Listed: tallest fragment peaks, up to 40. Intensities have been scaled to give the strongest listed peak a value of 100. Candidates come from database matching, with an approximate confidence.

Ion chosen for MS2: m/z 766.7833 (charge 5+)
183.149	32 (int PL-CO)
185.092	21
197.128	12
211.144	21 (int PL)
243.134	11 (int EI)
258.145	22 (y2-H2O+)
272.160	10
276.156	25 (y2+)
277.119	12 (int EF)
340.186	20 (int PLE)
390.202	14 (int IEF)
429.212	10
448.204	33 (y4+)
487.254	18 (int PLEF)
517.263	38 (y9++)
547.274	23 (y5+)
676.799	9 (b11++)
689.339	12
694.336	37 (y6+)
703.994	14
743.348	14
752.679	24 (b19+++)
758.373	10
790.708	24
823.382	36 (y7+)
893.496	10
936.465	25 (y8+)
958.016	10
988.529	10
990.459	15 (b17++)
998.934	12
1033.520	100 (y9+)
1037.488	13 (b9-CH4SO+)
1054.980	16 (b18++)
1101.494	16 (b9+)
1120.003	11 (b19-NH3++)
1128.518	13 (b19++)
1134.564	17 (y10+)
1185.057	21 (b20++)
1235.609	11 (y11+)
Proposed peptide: EM(+15.99)PAREEEIHNAKEEGIEFLLLTTPLEFVGDEK (0.90)
Chemical formula: C169H265N41O58S | Calculated mass: 3828.8768 Da | Share of listed intensity explained: 79% | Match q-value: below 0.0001 | Protein match: Glutamate synthase, small subunit (gltD-1, Q8KF59) | Position in protein: 319-351 | Organism: Chlorobaculum tepidum | Measured neutral mass: 3828.880 Da

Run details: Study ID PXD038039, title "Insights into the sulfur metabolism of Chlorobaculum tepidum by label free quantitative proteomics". The material is from Chlorobaculum tepidum TLS. Experimental condition: material: whole cell lysate; time: 40 hours post incubation. The peptides result from digestion with trypsin. Fragmentation method: HCD.